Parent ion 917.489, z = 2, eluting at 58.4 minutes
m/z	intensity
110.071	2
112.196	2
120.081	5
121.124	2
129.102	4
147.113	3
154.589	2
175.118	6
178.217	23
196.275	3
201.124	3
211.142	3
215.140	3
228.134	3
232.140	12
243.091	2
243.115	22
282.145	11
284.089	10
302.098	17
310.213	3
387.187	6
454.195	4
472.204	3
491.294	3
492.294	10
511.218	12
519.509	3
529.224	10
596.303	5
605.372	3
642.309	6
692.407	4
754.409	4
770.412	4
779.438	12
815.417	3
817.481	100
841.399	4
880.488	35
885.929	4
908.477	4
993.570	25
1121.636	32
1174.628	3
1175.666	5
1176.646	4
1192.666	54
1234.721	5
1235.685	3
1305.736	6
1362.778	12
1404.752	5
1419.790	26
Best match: EGDIGGIAQITSSLFLGR - 0.99
Mods: none
Molecular formula: C80H132N22O27
Monoisotopic mass: 1832.9632 Da
Intensity explained: 57%
Bond coverage: 14 of 17
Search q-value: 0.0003
Neutral mass: 1832.963 Da
Specificity: one end was not made by the enzyme
Fragment ions: 120.081 (F immonium); 175.118 (y(1)+); 201.124 (int SL); 215.140 (int IT); 228.134 (int IGG); 232.140 (y(2)+); 284.089 (b(3)-H2O+); 302.098 (b(3)+); 454.195 (b(5)-H2O+); 472.204 (b(5)+); 492.294 (y(4)+); 511.218 (b(6)-H2O+); 529.224 (b(6)+); 605.372 (y(5)+); 642.309 (b(7)+); 692.407 (y(6)+); 779.438 (y(7)+); 841.399 (b(9)+); 880.488 (y(8)+); 908.477 (precursor-H2O++); 993.570 (y(9)+); 1121.636 (y(10)+); 1192.666 (y(11)+); 1305.736 (y(12)+); 1362.778 (y(13)+); 1419.790 (y(14)+)

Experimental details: Conditions of this sample: run type: standard; material: synthetic tryptic peptide pool. Note that the data were acquired on Orbitrap Fusion ETD with HCD fragmentation. Source: synthetic peptides.